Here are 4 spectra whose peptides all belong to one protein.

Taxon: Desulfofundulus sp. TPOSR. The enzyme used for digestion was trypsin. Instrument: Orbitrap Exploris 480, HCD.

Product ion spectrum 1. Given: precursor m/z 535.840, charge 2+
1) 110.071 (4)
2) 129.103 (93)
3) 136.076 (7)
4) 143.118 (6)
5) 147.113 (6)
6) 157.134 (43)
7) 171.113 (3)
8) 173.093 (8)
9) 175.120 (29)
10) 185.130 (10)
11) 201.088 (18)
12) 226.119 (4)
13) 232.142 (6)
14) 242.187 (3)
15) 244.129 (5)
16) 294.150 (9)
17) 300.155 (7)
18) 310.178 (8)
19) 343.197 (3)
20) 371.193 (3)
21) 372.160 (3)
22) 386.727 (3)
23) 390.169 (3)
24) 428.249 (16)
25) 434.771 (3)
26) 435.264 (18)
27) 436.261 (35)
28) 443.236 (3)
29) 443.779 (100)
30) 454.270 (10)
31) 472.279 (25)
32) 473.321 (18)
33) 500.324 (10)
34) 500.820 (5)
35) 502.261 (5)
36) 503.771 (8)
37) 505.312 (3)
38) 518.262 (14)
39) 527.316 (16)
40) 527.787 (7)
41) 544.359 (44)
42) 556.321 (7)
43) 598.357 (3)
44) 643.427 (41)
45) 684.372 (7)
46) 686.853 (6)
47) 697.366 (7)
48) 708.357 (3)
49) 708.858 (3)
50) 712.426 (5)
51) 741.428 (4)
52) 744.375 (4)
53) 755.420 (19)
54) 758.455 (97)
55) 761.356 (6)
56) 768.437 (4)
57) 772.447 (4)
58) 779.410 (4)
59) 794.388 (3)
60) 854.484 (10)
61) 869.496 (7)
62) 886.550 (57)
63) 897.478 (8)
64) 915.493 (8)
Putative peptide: AIKDVAGIKR
Match confidence: almost certain
Peak assignments: int VA-CO 143.118 | a2 157.134 | int VA 171.113 | y1 175.120 | b2 185.130 | int IK 242.187 | int KD 244.129 | int KDV 343.197 | b4 428.249 | y8-H2O++ 434.771 | y8-NH3++ 435.264 | y8++ 443.779 | y4 473.321 | y9++ 500.324 | b5 527.316 | y5 544.359 | b6 598.357 | y6 643.427 | y7-NH3 741.428 | y7 758.455 | y8 886.550
Further peaks fit a co-eluting peptide: AEVAQLRER/2 at m/z 536.30, with b2 201.088 | b3 300.155 | b4 371.193 | b7 768.437 | y6 772.447 | b8 897.478

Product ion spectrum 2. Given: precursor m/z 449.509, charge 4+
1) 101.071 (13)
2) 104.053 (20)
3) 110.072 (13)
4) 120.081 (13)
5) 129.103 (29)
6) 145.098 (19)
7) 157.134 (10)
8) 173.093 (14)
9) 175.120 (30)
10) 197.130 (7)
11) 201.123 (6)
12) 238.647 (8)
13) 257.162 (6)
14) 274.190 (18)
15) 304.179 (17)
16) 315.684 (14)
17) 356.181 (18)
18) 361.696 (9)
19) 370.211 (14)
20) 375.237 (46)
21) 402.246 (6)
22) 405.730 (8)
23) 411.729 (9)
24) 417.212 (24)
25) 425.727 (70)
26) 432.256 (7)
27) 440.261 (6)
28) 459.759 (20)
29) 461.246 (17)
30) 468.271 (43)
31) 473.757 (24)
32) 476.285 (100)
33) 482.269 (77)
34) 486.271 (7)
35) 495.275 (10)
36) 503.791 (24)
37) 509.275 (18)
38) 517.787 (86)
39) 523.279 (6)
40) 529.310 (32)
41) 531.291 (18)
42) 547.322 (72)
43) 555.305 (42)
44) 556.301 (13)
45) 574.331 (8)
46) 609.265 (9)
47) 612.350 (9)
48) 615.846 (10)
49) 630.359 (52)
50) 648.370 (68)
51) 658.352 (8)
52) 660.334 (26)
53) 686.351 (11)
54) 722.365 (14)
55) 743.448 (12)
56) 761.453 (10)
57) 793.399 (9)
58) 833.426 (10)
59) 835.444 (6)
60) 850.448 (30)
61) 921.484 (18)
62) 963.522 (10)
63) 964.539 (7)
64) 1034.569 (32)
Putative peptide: KILHDDQLAITATTVR
Match confidence: almost certain
Peak assignments: imm. Q 101.071 | imm. H 110.072 | int TA-CO 145.098 | int TA 173.093 | y1 175.120 | int TV 201.123 | y4++ 238.647 | y2-NH3 257.162 | y2 274.190 | y6-H2O++ 315.684 | b6++ 361.696 | y3 375.237 | b7-NH3++ 417.212 | b7++ 425.727 | b8-NH3++ 473.757 | y4 476.285 | b8++ 482.269 | b9-NH3++ 509.275 | b9++ 517.787 | y5-H2O 529.310 | y5 547.322 | b10++ 574.331 | b11-H2O++ 615.846 | y6-H2O 630.359 | y6 648.370 | y7-H2O 743.448 | y7 761.453 | b7-NH3 833.426 | b7 850.448 | b8 963.522 | b9 1034.569
Further peaks fit a co-eluting peptide: RFPPGMEEQVR/3 at m/z 449.23, with b2 304.179 | y3 402.246 | y4 531.291 | b5 555.305 | y5 660.334 | b6 686.351

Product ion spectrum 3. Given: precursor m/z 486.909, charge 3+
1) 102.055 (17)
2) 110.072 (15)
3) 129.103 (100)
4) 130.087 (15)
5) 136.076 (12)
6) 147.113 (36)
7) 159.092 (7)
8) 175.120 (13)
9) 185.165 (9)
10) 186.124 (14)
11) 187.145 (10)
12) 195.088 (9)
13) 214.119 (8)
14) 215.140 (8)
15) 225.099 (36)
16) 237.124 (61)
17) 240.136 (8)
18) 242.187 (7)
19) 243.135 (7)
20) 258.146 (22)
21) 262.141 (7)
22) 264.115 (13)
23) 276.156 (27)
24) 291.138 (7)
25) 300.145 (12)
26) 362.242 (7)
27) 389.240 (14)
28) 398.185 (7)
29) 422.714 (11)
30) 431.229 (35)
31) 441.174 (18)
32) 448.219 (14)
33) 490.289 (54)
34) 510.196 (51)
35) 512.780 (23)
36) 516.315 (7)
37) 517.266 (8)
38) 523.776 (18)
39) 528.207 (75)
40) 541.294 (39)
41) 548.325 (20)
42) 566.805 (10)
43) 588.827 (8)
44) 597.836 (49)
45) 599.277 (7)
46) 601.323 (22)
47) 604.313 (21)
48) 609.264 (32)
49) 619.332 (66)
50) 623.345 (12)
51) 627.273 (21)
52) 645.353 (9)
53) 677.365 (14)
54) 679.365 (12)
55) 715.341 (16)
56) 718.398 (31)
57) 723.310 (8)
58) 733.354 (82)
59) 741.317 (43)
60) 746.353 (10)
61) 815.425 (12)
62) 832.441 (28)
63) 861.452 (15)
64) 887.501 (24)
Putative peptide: SHSESVNVETIEK
Match confidence: almost certain
Peak assignments: imm. E 102.055 | imm. H 110.072 | y1-H2O 129.103 | y1-NH3 130.087 | y1 147.113 | int VN-CO 186.124 | int TI-CO 187.145 | int VN 214.119 | int TI 215.140 | b2 225.099 | int IE 243.135 | y2-H2O 258.146 | y2 276.156 | y3 389.240 | b4 441.174 | y4 490.289 | b5-H2O 510.196 | b5 528.207 | a6 599.277 | y5-H2O 601.323 | b6-H2O 609.264 | y5 619.332 | b6 627.273 | y6 718.398 | b7-H2O 723.310 | b7 741.317 | y7-NH3 815.425 | y7 832.441
Further peaks fit a co-eluting peptide: LKEGVWDK/2 at m/z 487.77, with b2 242.187 | y2 262.141 | y3 448.219 | y5 604.313 | y6 733.354 | y7 861.452

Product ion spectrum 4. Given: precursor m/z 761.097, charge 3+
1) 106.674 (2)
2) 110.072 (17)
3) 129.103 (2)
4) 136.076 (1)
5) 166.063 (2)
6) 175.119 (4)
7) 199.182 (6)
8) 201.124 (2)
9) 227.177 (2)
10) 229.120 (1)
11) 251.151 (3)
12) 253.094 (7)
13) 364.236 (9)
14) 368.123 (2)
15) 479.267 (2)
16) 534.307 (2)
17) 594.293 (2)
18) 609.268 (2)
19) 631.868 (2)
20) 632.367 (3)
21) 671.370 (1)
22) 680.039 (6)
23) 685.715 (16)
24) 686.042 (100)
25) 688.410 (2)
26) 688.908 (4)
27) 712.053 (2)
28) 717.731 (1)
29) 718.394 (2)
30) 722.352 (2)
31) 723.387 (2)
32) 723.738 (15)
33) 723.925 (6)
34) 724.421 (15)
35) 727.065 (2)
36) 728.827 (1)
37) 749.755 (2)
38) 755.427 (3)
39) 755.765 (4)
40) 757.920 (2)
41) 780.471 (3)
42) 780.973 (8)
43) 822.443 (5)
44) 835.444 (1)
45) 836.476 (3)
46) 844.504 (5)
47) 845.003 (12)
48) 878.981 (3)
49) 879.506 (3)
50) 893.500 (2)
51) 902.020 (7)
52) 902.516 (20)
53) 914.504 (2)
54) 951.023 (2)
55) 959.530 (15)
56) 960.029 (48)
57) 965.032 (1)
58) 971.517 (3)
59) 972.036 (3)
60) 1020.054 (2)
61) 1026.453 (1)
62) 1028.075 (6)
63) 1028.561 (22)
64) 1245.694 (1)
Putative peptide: ILHDDQLAITATTVRVPVYR
Match confidence: almost certain
Peak assignments: imm. H 110.072 | imm. Y 136.076 | y1 175.119 | a2 199.182 | b2 227.177 | b3 364.236 | int HDD 368.123 | b4 479.267 | y4 534.307 | b5 594.293 | y11++ 631.868 | y11++ isotope 632.367 | y12++ 688.410 | b6 722.352 | y13++ 723.925 | parent-NH3+++ 755.427 | parent-NH3+++ isotope 755.765 | y14++ 780.471 | b7 835.444 | y15++ 844.504 | y16-NH3++ 893.500 | y16++ 902.020 | b17-NH3++ 914.504 | y17-NH3++ 951.023 | y17++ 959.530 | y11-NH3 1245.694

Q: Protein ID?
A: Aspartate-semialdehyde dehydrogenase (asd, A0A1M6B6U7, Desulfofundulus thermosubterraneus).

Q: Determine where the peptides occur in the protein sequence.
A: AIKDVAGIKR (137-146), KILHDDQLAITATTVR (217-232), ILHDDQLAITATTVRVPVYR (218-237), SHSESVNVETIEK (238-250).

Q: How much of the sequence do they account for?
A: Sequence coverage: 44/338 residues, 13%.